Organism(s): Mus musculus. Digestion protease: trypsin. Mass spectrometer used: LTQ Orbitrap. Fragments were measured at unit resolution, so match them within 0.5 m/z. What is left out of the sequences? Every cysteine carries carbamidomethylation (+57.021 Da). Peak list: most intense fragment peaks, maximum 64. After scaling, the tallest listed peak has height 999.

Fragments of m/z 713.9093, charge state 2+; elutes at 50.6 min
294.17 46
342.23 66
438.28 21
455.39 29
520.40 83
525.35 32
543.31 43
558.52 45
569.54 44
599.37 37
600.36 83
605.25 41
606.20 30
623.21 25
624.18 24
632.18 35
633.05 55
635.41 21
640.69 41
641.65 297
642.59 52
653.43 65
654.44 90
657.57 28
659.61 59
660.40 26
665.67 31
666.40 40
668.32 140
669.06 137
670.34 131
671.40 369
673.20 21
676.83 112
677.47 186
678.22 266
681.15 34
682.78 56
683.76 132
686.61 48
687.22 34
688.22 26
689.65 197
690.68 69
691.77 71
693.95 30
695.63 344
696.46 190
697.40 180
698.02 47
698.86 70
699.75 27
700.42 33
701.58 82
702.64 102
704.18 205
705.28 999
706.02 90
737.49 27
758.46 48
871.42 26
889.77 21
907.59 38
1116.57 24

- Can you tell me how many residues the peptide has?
  12 residues.

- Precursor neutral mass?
  Neutral mass: 1425.804 Da; formula: (m/z − 1.00728) × 2.

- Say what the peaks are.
  294.17	y2 +IR(+6)
520.40	y4 +PE
657.57	y5 +H
758.46	y6 +T
871.42	y7 +I
907.59	b8
1116.57	b10-NH3
705.28	precursor-H2O++

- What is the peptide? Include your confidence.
  1. QLLNSITHPEIR(+6): high

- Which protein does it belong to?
  Dephospho-CoA kinase domain-containing protein (Dcakd, Q8BHC4), residues 81 to 92.

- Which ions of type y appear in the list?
  y2, y4, y5, y6 and y7.